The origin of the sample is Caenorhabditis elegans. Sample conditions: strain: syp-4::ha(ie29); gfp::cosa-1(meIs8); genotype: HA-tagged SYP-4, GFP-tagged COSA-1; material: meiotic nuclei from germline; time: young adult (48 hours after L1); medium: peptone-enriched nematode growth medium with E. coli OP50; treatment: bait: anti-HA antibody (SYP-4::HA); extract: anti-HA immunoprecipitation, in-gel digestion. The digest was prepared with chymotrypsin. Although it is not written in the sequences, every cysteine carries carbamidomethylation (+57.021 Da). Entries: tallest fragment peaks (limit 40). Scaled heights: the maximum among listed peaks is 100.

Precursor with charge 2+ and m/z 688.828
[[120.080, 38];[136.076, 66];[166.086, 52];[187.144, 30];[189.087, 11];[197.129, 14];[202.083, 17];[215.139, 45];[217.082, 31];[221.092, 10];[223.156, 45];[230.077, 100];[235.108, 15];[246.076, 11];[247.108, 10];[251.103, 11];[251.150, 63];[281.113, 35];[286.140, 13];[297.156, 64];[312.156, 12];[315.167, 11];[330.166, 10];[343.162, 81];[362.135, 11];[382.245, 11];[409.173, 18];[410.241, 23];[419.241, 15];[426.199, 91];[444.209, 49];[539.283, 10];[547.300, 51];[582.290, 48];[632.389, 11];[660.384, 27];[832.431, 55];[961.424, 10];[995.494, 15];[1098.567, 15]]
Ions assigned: 136.076 (imm Y); 297.156 (PAQ internal); 251.150 (b2); 832.431 (b8); 166.086 (y1); 547.300 (b5); 582.290 (PAQIGD internal); 223.156 (a2); 120.080 (imm F); 281.113 (y2); 660.384 (b6); 410.241 (LPAQ internal); 419.241 (b4); 995.494 (b9); 286.140 (IGD internal); 632.389 (a6)
Best match: HLPAQIGDYTDF (0.99)
Modified residues: none
Chemical formula: C63H89N15O20
Calculated mass: 1375.6408 Da
Intensity explained: 50%
Bonds covered: 8 of 11
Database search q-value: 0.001
Organism: Caenorhabditis elegans
Neutral mass: 1375.641 Da
Termini: one end was not made by the enzyme
Order not shown by the fragments: H1-L2, P3-A4, G7-D8